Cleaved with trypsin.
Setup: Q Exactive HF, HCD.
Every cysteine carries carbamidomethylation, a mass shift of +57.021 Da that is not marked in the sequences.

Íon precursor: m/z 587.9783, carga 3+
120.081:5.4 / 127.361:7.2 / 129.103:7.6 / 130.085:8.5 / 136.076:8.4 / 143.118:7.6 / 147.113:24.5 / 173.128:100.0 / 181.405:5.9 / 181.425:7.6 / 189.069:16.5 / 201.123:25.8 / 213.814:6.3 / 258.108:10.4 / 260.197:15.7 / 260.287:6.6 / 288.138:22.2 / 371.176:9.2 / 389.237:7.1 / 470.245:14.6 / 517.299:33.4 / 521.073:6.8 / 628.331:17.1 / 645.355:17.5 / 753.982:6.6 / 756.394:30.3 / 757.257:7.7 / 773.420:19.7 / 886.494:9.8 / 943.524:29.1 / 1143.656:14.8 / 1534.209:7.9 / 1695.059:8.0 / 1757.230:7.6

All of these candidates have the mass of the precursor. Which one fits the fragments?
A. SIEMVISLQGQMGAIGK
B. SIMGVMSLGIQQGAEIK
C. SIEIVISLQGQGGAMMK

Candidate B. Matched ions (b and y): 2 for A, 10 for B and 2 for C.

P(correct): 99%
Fragment matches: y1-H2O+ 129.10 | y1-NH3+ 130.09 | y1+ 147.11 | a2+ 173.13 | internal-MG 189.07 | b2+ 201.12 | internal-GAE 258.11 | y2+ 260.20 | internal-MGV 288.14 | b4-H2O+ 371.18 | y3+ 389.24 | b5-H2O+ 470.25 | y5+ 517.30 | y6-NH3+ 628.33 | y6+ 645.36 | y7-NH3+ 756.39 | y7+ 773.42 | y8+ 886.49 | y9+ 943.52 | y11+ 1143.66